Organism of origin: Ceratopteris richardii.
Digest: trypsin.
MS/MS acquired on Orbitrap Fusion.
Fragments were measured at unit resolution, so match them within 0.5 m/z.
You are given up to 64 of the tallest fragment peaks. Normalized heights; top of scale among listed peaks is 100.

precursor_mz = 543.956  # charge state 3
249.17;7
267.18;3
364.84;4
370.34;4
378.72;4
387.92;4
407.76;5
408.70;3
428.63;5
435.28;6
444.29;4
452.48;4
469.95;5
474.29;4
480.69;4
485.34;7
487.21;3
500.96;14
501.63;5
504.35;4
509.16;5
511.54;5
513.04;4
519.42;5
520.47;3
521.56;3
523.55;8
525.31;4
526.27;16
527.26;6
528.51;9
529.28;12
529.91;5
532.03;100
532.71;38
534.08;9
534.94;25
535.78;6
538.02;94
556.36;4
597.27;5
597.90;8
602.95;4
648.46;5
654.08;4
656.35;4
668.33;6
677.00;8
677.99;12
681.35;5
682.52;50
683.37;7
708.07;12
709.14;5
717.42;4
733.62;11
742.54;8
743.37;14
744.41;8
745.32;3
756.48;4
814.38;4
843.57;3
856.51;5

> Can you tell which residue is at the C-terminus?
K, lysine.

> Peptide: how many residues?
A total of 14 residues.

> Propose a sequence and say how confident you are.
EHGLHSILSHMQLK (near certain)

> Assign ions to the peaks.
- 538.02: precursor-H2O 3+
- 682.52: y12 2+
- 500.96: y13 3+
- 743.37: y6
- 529.28: y9 2+
- 733.62: b13-H2O 2+
- 742.54: b13 2+
- 677.00: b12-H2O 2+
- 744.41: y6 isotope
- 856.51: y7
- 519.42: y4
- 656.35: y5
- 267.18: b2

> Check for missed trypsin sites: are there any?
None were missed.

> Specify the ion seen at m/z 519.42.
The signal at m/z 519.42 corresponds to y4, namely the last 4 residues (MQLK), charge 1+.

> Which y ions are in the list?
y4, y5, y6, y7, y9, y12 and y13.

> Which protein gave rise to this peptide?
Aldehyde dehydrogenase domain-containing protein (KP509_24G037400, A0A8T2RTV5), residues 479 to 492.